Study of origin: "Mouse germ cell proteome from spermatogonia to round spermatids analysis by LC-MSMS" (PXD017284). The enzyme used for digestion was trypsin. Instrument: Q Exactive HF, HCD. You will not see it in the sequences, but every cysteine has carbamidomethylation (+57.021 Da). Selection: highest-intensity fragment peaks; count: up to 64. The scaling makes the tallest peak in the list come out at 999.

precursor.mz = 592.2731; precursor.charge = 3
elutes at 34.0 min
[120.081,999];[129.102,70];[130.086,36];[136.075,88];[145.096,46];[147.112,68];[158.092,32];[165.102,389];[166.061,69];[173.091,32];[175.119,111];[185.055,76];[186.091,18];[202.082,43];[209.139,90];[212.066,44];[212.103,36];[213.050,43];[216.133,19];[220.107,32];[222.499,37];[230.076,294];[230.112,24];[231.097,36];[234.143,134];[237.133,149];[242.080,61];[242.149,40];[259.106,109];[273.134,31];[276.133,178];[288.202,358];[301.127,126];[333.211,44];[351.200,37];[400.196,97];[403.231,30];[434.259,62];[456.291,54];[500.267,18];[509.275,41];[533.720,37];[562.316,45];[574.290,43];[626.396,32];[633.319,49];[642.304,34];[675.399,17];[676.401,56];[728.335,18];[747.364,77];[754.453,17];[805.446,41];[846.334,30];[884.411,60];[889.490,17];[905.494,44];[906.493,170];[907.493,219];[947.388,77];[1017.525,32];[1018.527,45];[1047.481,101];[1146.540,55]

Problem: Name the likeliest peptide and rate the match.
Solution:
  DNVYHVYHNTEDLR 99%

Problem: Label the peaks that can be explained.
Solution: 136.075 immonium Y; 158.092 y1-NH3; 175.119 y1; 202.082 a2; 212.066 b2-H2O; 213.050 b2-NH3; 230.076 b2; 288.202 y2; 400.196 int VYH; 403.231 y3; 633.319 y5; 642.304 y10++; 728.335 b6; 747.364 y6; 884.411 y7; 1047.481 y8; 1146.540 y9

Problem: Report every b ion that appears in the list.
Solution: b2 and b6.

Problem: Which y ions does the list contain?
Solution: y1, y2, y3, y5, y6, y7, y8, y9 and y10.